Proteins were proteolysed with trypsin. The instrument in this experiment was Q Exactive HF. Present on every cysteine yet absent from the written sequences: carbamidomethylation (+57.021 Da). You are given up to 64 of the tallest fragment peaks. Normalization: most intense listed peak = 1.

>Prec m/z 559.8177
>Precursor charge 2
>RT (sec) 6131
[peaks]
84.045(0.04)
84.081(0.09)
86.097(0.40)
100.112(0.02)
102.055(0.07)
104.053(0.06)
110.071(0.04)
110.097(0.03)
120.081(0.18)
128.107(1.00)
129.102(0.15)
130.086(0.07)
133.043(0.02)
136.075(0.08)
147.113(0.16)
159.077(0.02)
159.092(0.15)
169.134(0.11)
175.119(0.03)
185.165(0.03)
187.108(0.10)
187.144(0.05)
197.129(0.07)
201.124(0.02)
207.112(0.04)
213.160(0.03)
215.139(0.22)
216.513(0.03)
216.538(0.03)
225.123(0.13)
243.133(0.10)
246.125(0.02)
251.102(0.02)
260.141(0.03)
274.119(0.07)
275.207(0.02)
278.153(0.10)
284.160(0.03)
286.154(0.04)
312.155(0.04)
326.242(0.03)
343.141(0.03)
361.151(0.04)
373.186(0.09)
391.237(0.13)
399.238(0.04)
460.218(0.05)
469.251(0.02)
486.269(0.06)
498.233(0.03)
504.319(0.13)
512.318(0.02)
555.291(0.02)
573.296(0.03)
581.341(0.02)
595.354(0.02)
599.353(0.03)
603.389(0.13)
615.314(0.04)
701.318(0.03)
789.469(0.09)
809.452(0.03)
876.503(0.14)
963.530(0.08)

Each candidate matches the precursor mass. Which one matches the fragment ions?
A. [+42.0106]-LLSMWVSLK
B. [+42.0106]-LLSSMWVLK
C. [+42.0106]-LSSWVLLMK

C
The counts of b and y ions that match are 2 for A, 2 for B and 10 for C.

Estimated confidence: 0.90
Assigned peaks: 147.113 y_1; 278.153 y_2; 391.237 y_3; 504.319 y_4; 603.389 y_5; 789.469 y_6; 876.503 y_7; 963.530 y_8; 243.133 b_2; 615.314 b_5; 129.102 y_1-H2O; 130.086 y_1-NH3; 260.141 y_2-H2O; 225.123 b_2-H2O; 312.155 b_3-H2O; 498.233 b_4-H2O; 128.107 a_1; 215.139 a_2; 185.165 int. VL-CO; 213.160 int. VL; 246.125 int. SW-CO; 274.119 int. SW; 286.154 int. WV; 326.242 int. VLL; 343.141 int. SSW-H2O; 361.151 int. SSW; 373.186 int. SWV; 399.238 int. WVL; 460.218 int. SSWV; 486.269 int. SWVL; 84.081 K-NH3 immonium; 86.097 L/I immonium; 104.053 M immonium; 159.092 W immonium